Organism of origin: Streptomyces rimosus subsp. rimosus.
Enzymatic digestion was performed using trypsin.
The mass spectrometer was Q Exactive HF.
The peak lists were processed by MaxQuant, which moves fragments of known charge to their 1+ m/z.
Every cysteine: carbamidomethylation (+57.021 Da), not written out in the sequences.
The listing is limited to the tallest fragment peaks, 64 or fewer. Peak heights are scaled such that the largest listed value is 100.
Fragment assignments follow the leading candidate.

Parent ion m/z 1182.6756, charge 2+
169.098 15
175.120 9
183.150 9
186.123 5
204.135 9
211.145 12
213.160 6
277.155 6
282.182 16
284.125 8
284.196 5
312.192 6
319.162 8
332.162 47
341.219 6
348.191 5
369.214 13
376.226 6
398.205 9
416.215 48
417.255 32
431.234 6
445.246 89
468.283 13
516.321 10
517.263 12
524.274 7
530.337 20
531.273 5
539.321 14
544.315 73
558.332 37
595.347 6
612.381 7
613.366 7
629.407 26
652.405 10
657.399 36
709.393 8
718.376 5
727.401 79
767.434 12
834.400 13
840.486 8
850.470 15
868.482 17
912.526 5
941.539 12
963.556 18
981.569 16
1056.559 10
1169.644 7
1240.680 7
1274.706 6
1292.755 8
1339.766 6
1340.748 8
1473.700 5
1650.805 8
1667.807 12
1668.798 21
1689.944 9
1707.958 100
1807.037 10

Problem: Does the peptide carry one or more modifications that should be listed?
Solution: Yes, specifically deamidation on N21.

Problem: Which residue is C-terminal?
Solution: It is lysine (K).

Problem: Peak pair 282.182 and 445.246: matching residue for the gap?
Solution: A gap of 163.064 fits tyrosine (Y), residue mass 163.063.

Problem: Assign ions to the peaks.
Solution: 204.135 -> y2+; 319.162 -> y3+; 416.215 -> y4+; 517.263 -> y5+; 727.401 -> y7+; 840.486 -> y8+; 941.539 -> y9+; 1056.559 -> y10+; 1169.644 -> y11+; 1240.680 -> y12+; 1707.958 -> y17+; 1807.037 -> y18+; 211.145 -> b2+; 282.182 -> b3+; 445.246 -> b4+; 558.332 -> b5+; 657.399 -> b6+; 912.526 -> b9+; 186.123 -> y2-H2O+; 398.205 -> y4-H2O+; 709.393 -> y7-H2O+; 1689.944 -> y17-H2O+; 183.150 -> a2+; 530.337 -> a5+; 629.407 -> a6+; 169.098 -> int. PA; 213.160 -> int. LV; 277.155 -> int. YL; 284.196 -> int. AIV; 312.192 -> int. TLP; 332.162 -> int. PAY; 348.191 -> int. AYL; 369.214 -> int. PSAI; 376.226 -> int. YLV; 468.283 -> int. PSAIV; 524.274 -> int. PLTPN(deam); 539.321 -> int. PSAIVA; 544.315 -> int. PAYLV

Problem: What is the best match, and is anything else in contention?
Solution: LPAYLVPSAIVALDTLPLTPN(deam)GK
Probability correct: 99%

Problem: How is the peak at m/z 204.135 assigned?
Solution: m/z 204.135 is labelled y2+, which refers to the last 2 residues (GK), charge 1+.